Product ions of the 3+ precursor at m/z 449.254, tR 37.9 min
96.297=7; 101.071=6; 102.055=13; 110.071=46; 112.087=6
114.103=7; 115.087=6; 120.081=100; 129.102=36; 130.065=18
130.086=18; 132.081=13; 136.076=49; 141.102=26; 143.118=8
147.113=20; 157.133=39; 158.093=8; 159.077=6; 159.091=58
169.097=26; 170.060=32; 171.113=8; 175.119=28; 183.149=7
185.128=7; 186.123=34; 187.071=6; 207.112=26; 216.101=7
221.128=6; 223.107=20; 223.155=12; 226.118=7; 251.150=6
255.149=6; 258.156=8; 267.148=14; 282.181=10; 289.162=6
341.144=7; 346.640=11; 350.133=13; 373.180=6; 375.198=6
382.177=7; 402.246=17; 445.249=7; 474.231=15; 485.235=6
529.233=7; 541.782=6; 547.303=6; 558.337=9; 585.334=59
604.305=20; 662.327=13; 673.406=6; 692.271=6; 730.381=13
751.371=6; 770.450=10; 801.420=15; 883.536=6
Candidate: LGEYLK[+57.0215]PLAER (leaning, 75%)
Neutral mass: 1344.740 Da
Matched peaks:
| m/z | ion |
|---|---|
| 102.06 | imm. E |
| 112.09 | imm. R-17 |
| 136.08 | imm. Y |
| 143.12 | a_2 |
| 158.09 | y_1-17 |
| 171.11 | b_2 |
| 175.12 | y_1 |
| 375.20 | y_3 |
| 585.33 | y_5 |
| 770.45 | y_6 |
| 883.54 | y_7 |

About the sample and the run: This one is from Escherichia coli. The proteins had been digested by trypsin. Acquisition details: instrument Q Exactive, fragmentation HCD.